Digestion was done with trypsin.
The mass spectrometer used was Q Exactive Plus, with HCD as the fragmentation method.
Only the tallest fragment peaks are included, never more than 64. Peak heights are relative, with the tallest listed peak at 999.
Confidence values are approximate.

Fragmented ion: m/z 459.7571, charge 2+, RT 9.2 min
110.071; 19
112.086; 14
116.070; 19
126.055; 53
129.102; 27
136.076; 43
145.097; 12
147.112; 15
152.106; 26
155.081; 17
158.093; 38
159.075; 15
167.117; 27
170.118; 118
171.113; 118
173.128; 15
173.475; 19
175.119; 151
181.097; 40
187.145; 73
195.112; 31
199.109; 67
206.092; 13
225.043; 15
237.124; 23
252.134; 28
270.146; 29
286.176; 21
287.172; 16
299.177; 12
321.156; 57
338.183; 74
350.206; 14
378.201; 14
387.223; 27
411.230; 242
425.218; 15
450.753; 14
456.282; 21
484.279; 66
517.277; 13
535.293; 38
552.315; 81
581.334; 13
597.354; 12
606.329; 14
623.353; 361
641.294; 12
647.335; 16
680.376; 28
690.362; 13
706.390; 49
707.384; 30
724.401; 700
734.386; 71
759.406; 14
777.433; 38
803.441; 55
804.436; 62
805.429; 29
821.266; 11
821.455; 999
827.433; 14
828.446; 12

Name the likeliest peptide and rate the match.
{"PPTAK[hydroxyisobutyryl]YR": "90%"}

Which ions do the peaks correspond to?
mz,ion
175.119,y1
338.183,y2
552.315,y3
623.353,y4
724.401,y5
821.455,y6
411.230,y6^2
195.112,b2
581.334,b5
158.093,y1-NH3
321.156,y2-NH3
535.293,y3-NH3
606.329,y4-NH3
706.390,y5-H2O
803.441,y6-H2O
167.117,a2
450.753,p-H2O^2
171.113,int PT-CO
181.097,int PT-H2O
199.109,int PT
252.134,int PTA-H2O
270.146,int PTA
286.176,int AK[hydroxyisobutyryl]
350.206,int K[hydroxyisobutyryl]Y-CO
378.201,int K[hydroxyisobutyryl]Y
387.223,int TAK[hydroxyisobutyryl]
484.279,int PTAK[hydroxyisobutyryl]
112.086,immonium R-NH3
136.076,immonium Y

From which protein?
Syntaxin-binding protein 1 (Stxbp1, O08599), residues 94 to 100.

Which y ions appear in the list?
y1, y2, y3, y4, y5 and y6.

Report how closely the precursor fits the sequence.
The theoretical value, m/z 459.7558, yields a relative error of +2.8 ppm.